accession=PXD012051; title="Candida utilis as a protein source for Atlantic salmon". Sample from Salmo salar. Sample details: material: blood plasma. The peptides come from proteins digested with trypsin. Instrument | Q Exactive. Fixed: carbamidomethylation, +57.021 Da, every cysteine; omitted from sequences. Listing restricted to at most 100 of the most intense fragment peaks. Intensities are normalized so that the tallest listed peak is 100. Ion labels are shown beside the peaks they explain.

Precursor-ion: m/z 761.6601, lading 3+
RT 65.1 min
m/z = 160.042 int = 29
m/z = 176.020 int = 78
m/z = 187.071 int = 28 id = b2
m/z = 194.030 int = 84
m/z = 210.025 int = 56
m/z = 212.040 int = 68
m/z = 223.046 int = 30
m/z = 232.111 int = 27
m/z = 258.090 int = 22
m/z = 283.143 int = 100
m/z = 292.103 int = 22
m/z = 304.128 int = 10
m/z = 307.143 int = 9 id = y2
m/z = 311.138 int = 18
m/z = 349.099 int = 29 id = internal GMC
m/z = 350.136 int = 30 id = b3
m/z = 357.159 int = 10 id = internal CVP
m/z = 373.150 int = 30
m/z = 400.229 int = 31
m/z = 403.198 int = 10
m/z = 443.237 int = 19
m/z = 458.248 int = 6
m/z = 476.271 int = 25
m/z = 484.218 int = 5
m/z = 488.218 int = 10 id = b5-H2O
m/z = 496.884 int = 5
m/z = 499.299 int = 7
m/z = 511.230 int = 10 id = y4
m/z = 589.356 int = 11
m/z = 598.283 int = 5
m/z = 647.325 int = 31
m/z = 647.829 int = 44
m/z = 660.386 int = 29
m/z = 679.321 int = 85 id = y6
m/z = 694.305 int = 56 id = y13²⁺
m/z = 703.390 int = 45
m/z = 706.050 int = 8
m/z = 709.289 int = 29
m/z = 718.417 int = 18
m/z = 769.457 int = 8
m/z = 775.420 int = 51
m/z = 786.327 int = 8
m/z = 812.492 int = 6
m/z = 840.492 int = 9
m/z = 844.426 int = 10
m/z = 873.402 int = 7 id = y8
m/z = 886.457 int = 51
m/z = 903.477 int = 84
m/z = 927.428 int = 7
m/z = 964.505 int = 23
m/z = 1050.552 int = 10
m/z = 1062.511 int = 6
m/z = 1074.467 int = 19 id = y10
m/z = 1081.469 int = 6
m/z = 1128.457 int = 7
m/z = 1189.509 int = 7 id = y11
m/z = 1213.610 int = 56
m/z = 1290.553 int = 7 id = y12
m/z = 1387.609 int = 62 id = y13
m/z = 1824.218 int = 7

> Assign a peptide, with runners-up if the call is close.
EGYVGMCVPTDNSGHPAGFCK (prob. 99%)

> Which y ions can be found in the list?
y2, y4, y6, y8, y10, y11, y12 and y13.